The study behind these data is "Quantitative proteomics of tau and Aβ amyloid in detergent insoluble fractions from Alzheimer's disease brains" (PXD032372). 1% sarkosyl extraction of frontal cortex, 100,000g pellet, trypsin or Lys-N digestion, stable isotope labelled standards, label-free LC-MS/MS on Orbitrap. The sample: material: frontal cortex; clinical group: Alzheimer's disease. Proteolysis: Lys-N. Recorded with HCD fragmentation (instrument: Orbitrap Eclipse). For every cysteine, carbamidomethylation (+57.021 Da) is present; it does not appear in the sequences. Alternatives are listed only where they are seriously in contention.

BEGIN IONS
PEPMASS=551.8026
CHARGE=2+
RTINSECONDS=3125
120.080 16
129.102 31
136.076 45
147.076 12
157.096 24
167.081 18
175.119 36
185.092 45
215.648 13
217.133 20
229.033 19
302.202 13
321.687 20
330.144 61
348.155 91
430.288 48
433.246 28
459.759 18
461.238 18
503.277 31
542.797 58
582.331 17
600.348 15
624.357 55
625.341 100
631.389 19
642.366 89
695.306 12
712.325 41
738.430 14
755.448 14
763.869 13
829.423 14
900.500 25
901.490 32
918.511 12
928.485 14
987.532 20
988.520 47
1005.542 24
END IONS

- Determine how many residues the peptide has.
  9 residues in total.

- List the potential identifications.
  PSYIPDRVR [confident]

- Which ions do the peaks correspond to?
  immonium Y at 136.08, a2 at 157.10, b2-H2O at 167.08, y1 at 175.12, b2 at 185.09, y5^2 at 321.69, b3-H2O at 330.14, b3 at 348.16, y3 at 430.29, a4 at 433.25, y7^2 at 459.76, b4 at 461.24, y8^2 at 503.28, prec-H2O^2 at 542.80, y5-H2O at 624.36, y5-NH3 at 625.34, y5 at 642.37, y6-NH3 at 738.43, y6 at 755.45, b7 at 829.42, y7-H2O at 900.50, y7-NH3 at 901.49, y7 at 918.51, b8 at 928.49, y8-H2O at 987.53, y8-NH3 at 988.52, y8 at 1005.54

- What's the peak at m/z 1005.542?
  It is y8 at m/z 1005.542: the last 8 residues (SYIPDRVR), charge 1+.

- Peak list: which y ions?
  y1, y3, y5, y6, y7 and y8.

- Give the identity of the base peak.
  That peak, m/z 625.341, is y5-NH3: the last 5 residues (PDRVR), charge 1+ after loss of ammonia.